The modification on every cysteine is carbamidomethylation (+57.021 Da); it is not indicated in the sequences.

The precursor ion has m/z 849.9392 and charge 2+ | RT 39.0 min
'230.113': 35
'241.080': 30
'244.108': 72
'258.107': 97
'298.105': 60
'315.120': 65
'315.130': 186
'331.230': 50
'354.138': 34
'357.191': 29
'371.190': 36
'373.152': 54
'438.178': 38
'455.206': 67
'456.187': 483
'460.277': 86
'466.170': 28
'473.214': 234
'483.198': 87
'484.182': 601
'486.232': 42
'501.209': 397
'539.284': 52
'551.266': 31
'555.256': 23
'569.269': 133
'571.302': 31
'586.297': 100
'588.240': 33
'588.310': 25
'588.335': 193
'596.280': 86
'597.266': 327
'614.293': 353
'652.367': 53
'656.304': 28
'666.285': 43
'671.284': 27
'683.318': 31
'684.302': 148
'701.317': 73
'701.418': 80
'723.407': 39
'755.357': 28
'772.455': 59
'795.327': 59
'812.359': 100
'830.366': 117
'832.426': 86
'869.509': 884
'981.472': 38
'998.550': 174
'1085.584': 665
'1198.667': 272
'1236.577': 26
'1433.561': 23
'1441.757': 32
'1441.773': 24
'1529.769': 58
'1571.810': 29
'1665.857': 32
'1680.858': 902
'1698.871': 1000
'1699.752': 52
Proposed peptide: QEGWISEPAIQEIAK
How sure: near certain, 99%
Intensity explained: 73% | Bond coverage: 11 of 14 | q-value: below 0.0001 | Source protein: NADH-quinone oxidoreductase chain E (nuoE, A0A0H3C808) | Position in protein: 50-64 | Protein's organism: Caulobacter vibrioides | Precursor neutral mass: 1697.864 Da | Residues whose order the peaks leave open: Q1-E2, I13-K15
What each peak is: 331.230 = y3; 460.277 = y4; 588.335 = y5; 701.418 = y6; 772.455 = y7; 869.509 = y8; 998.550 = y9; 1085.584 = y10; 1198.667 = y11; 1441.773 = y13; 258.107 = b2; 315.130 = b3; 501.209 = b4; 614.293 = b5; 830.366 = b7; 571.302 = y5-NH3; 241.080 = b2-NH3; 298.105 = b3-NH3; 483.198 = b4-H2O; 484.182 = b4-NH3; 596.280 = b5-H2O; 597.266 = b5-NH3; 683.318 = b6-H2O; 684.302 = b6-NH3; 812.359 = b7-H2O; 230.113 = a2; 473.214 = a4; 586.297 = a5; 1698.871 = prec; 244.108 = int. GW; 357.191 = int. GWI; 371.190 = int. IQE; 373.152 = int. EGW; 486.232 = int. EGWI; 539.284 = int. PAIQE; 652.367 = int. PAIQEI

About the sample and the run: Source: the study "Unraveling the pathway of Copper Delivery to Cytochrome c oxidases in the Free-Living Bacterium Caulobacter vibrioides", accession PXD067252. This one is from Caulobacter vibrioides NA1000. Protease for the digest: trypsin. The mass spectrometer used for acquisition was timsTOF Pro.